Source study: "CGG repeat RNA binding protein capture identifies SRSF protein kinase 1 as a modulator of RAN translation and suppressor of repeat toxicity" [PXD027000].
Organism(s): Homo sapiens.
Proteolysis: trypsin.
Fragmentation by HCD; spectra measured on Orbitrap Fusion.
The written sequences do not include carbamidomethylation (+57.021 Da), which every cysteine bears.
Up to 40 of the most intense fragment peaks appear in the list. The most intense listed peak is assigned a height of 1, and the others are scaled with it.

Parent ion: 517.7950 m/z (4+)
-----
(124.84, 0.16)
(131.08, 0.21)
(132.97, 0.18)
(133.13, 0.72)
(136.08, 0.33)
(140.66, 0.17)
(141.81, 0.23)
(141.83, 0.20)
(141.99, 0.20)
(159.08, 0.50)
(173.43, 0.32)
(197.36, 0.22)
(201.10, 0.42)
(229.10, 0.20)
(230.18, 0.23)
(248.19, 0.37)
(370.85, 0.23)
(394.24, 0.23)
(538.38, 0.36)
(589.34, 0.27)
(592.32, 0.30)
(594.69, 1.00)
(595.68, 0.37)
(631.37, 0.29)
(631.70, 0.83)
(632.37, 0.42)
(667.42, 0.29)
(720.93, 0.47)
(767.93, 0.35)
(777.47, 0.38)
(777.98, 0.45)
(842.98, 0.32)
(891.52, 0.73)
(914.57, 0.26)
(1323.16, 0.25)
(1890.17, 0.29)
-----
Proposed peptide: TGQPMIHIYLDK(+4.03)ETGK(+4.03)PK(+4.03) (probable)
Formula: C92H138[2H]12N24O27S
Error: -3.2 ppm
Intensity explained: 52%
Species: Homo sapiens
What each peak is: 131.08 a2, 133.13 y1-H2O, 136.08 immonium Y, 159.08 b2, 230.18 y2-H2O, 248.19 y2, 538.38 y5, 592.32 internal PMIHI, 594.69 y15+++, 667.42 y6, 720.93 y12++, 777.47 y13++, 777.98 y13++ isotope, 891.52 y15++, 914.57 y8